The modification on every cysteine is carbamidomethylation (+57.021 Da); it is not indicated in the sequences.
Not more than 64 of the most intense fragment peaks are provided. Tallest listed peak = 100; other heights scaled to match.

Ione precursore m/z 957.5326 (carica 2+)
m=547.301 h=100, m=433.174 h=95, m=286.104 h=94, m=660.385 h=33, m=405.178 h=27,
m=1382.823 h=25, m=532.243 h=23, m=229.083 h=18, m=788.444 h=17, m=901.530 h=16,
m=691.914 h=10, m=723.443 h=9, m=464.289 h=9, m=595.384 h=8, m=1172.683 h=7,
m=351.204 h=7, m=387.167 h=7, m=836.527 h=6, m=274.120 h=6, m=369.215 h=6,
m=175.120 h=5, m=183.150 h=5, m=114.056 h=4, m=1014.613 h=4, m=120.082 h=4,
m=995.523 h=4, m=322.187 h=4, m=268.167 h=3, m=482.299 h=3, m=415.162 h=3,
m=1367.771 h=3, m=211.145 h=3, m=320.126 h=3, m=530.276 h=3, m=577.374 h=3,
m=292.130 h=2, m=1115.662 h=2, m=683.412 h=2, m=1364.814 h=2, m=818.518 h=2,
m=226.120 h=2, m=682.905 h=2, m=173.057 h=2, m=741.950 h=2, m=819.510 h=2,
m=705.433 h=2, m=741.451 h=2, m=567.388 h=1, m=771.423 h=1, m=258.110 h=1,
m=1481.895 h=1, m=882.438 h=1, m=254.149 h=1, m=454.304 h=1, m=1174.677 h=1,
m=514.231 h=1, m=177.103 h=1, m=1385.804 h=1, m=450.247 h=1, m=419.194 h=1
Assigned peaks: 175.120 -> y(1) | 322.187 -> y(2) | 450.247 -> y(3) | 547.301 -> y(4) | 660.385 -> y(5) | 788.444 -> y(6) | 901.530 -> y(7) | 1014.613 -> y(8) | 1115.662 -> y(9) | 1172.683 -> y(10) | 1382.823 -> y(12) | 691.914 -> y(12)++ | 1481.895 -> y(13) | 741.451 -> y(13)++ | 114.056 -> b(1) | 229.083 -> b(2) | 286.104 -> b(3) | 433.174 -> b(4) | 532.243 -> b(5) | 1367.771 -> b(13) | 530.276 -> y(4)-NH3 | 771.423 -> y(6)-NH3 | 1364.814 -> y(12)-H2O | 682.905 -> y(12)-H2O++ | 415.162 -> b(4)-H2O | 514.231 -> b(5)-H2O | 882.438 -> b(9)-H2O | 995.523 -> b(10)-H2O | 258.110 -> a(3) | 405.178 -> a(4) | 173.057 -> internal DG | 183.150 -> internal PL-CO | 211.145 -> internal PL | 226.120 -> internal PQ | 268.167 -> internal PLG | 320.126 -> internal DGF | 369.215 -> internal PLGT | 419.194 -> internal DGFV | 482.299 -> internal PLGTL | 595.384 -> internal PLGTLL | 120.082 -> F immonium | 683.412 -> y(12)-H2O++ iso1 | 741.950 -> y(13)++ iso1
Likeliest peptide: [+42.0106]-ADGFVPLGTLLQLPQFR
Chance of being right: 0.99
Next best: nothing close
Modifications: acetylation on the N-terminus; Precursor mass error: +5.0 ppm; Protein: tRNA 2'-phosphotransferase 1 (TRPT1, Q86TN4); Taxon: Homo sapiens; Measured neutral mass: 1913.051 Da; Residues the ladder does not order: P6-L7

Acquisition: The sample derives from Homo sapiens. The peptide ions were fragmented by HCD.